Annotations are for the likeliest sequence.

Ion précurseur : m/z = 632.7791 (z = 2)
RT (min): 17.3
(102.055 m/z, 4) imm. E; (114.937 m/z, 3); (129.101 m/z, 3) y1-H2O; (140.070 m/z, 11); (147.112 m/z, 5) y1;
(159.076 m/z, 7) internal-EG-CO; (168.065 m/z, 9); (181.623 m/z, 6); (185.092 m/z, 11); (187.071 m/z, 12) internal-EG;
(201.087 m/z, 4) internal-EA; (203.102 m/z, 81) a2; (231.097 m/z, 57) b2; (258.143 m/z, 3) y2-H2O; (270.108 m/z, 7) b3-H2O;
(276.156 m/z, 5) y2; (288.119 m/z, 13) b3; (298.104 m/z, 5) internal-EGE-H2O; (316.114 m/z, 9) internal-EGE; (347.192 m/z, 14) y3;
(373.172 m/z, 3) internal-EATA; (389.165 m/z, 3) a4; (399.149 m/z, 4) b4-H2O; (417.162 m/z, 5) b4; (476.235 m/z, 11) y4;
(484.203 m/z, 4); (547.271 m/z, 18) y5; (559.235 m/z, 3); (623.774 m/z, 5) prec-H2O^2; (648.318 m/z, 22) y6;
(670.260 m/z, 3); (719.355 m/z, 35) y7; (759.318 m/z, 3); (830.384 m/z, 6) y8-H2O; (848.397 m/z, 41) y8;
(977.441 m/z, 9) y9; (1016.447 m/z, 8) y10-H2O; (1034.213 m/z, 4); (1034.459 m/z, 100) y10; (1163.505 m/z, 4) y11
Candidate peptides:
1) TEGEEATAEAEK 0.99
Theoretical neutral mass: 1263.5467 Da | Precursor mass error: -2.4 ppm | Matched intensity: 90% | Neutral mass: 1263.544 Da

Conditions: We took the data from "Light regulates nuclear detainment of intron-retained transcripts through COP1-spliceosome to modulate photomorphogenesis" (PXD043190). The analysed material came from Arabidopsis thaliana. Sample details: genotype: DCS2 overexpression (YFP tag); treatment: immunoprecipitation bait DCS2 (YFP tag). enzyme=trypsin. The mass spectrometer used was Orbitrap Fusion, with HCD as the fragmentation method.